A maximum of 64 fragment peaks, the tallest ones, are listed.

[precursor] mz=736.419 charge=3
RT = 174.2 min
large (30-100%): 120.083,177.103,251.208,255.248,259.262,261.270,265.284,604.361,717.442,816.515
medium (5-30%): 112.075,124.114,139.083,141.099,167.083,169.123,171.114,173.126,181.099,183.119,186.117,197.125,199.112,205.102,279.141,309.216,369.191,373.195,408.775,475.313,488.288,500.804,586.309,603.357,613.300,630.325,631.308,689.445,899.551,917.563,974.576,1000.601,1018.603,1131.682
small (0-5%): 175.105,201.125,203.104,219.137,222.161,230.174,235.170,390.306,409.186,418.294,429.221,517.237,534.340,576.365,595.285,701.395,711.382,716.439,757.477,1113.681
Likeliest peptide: (+304.21)-LGEIVTTIPTIGFNVETV
Est. probability: 99%
Modifications: a TMTpro tag on the N-terminus; Formula: C95[13C]7H168N20[15N]2O31; Monoisotopic mass: 2206.2421 Da; Bonds covered: 9 of 17; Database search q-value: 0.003; Measured neutral mass: 2206.235 Da; Residues whose order the peaks leave open: P9-E16, T17-V18
Fragment assignments: [(717.442, "b4"), (604.361, "b3"), (120.083, "imm(F)"), (816.515, "b5"), (1000.601, "b7-18"), (899.551, "b6-18"), (630.325, "internal PTIGFN"), (1018.603, "b7"), (689.445, "a4"), (917.563, "b6"), (1131.682, "b8"), (475.313, "b2"), (201.125, "y2-18"), (418.294, "b1"), (219.137, "y2"), (576.365, "a3"), (390.306, "a1"), (1113.681, "b8-18")]

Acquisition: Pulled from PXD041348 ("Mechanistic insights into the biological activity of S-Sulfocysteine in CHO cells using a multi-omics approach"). The sample was obtained from Cricetulus griseus. Conditions of this sample: run type: fraction series; strain: CHO-K1 GS; material: cells; extract: tryptic peptides, high pH reversed-phase fraction; fraction: fraction 3. Digest: trypsin. Instrument used: timsTOF Pro.